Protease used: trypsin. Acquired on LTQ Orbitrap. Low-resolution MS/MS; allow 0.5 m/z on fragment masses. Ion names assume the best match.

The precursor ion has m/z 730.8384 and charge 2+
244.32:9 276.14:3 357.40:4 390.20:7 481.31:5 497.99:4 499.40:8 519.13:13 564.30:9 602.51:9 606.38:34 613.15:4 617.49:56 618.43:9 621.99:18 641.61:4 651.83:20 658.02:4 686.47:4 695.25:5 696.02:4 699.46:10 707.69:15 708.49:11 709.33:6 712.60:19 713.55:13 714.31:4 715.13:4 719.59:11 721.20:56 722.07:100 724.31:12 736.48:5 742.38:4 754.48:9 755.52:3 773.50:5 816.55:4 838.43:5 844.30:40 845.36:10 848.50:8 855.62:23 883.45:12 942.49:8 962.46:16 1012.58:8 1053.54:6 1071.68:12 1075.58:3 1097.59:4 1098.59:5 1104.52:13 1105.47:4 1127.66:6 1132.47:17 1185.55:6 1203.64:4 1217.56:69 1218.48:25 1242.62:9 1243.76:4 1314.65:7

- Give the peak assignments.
  y2 +PK at 244.32 | y3 +L at 357.40 | y5 +PY at 617.49 | y6 +H at 754.48 | y7 +E at 883.45 | y8 +E at 1012.58 | y9 +D at 1127.66 | y9^2+ at 564.30 | y10 +D at 1242.62 | y10^2+ at 621.99 | b7 at 844.30 | b9 +PY at 1104.52 | b10 +L at 1217.56 | b11 +P at 1314.65 | y6-H2O at 736.48 | precursor-H2O^2+ at 722.07 | y5 isotope at 618.43 | y6 isotope at 755.52 | b7 isotope at 845.36 | b9 isotope at 1105.47 | b10 isotope at 1218.48 | y10 isotope at 1243.76

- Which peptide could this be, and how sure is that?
  1. AFDDEEHPYLPK, 99%